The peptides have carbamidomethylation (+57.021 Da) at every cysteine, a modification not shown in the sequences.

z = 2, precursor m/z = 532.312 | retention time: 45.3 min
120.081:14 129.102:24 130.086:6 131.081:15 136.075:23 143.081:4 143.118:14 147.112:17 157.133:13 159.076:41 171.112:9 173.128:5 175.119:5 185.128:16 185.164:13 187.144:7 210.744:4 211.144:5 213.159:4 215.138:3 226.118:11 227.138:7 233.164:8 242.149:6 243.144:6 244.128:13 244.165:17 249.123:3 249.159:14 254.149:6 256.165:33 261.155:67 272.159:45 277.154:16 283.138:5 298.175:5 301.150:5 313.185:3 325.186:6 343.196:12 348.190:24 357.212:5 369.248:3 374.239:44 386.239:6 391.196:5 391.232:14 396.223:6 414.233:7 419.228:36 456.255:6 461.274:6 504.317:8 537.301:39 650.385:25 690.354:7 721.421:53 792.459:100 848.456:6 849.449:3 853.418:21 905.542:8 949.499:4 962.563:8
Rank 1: TGIAALYINK
Conf.: 99%
Next best: none close
Mods: none
Chemical formula: C49H82N12O14
Calculated mass: 1062.6073 Da
Share of listed intensity explained: 82%
Bonds covered: 9 of 9
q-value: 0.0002
Measured neutral mass: 1062.609 Da
Matched peaks: {"y1-H2O": 129.102, "y1-NH3": 130.086, "a2": 131.081, "immonium Y": 136.075, "internal-AA": 143.081, "internal-GI-CO": 143.118, "y1": 147.112, "internal-IA-CO": 157.133, "b2": 159.076, "internal-GI": 171.112, "internal-IA": 185.128, "internal-GIA": 242.149, "y2-H2O": 243.144, "y2-NH3": 244.128, "a3": 244.165, "internal-LY-CO": 249.159, "b3-H2O": 254.149, "internal-IAA": 256.165, "y2": 261.155, "b3": 272.159, "internal-LY": 277.154, "internal-GIAA": 313.185, "b4-H2O": 325.186, "b4": 343.196, "internal-ALY": 348.190, "y3-NH3": 357.212, "internal-IAAL": 369.248, "y3": 374.239, "a5": 386.239, "internal-YIN": 391.196, "b5-H2O": 396.223, "b5": 414.233, "internal-AALY": 419.228, "internal-ALYI": 461.274, "y4": 537.301, "y5": 650.385, "y6": 721.421, "y7": 792.459, "y8": 905.542, "y9": 962.563}

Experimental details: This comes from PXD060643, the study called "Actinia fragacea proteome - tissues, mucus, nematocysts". The biological material was derived from Actinia fragacea. Sample conditions: material: nematocysts; extract: SDT buffer protein extract, trypsin digest. Peptides were produced with trypsin as the protease. Spectra were acquired on Q Exactive HF.